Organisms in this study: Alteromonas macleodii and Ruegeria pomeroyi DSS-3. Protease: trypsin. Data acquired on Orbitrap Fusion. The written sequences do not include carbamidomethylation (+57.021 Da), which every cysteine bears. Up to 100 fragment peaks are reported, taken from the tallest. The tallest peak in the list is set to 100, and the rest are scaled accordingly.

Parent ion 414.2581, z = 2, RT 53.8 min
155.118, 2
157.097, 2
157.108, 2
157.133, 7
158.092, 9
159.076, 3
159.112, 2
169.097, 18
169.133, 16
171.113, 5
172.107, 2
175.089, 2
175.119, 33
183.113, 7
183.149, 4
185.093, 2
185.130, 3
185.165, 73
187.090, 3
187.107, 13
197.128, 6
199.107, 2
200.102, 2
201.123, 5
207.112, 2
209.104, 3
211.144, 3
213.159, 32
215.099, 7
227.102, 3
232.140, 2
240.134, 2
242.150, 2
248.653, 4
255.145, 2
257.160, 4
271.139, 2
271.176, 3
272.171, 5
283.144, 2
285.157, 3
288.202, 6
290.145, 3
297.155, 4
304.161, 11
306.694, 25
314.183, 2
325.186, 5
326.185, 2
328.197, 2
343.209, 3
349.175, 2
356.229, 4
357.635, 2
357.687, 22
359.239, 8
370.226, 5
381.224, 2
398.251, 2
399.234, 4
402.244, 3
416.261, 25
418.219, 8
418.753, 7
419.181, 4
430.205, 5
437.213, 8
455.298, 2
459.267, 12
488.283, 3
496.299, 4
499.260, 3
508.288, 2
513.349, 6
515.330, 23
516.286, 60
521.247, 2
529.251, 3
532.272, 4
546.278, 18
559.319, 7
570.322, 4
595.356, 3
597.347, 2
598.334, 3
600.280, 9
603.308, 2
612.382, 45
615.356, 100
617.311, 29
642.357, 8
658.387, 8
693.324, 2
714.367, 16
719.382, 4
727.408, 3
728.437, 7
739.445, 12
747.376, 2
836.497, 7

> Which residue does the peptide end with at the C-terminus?
Arginine (R).

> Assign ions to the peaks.
175.119	y1+ +R
232.140	y2+ +G
402.244	y4+ +GL
459.267	y5+ +G
516.286	y6+ +G
615.356	y7+ +V
728.437	y8+ +I
213.159	b2+ +VI
157.108	y1-H2O+
158.092	y1-NH3+
328.197	y3-NH3+
499.260	y6-NH3+
598.334	y7-NH3+
185.165	a2+
271.139	internal-VGGG
285.157	internal-GGGL

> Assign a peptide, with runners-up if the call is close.
- VIVGGGLGR (99%)

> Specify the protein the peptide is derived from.
Sulfite reductase, putative (SPO2634, Q5LQ62, Ruegeria pomeroyi), residues 200 to 208.

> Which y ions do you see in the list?
y1, y2, y4, y5, y6, y7 and y8.

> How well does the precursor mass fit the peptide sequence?
The calculated value is m/z 414.2585, and the resulting error is -1.0 ppm.

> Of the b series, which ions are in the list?
b2.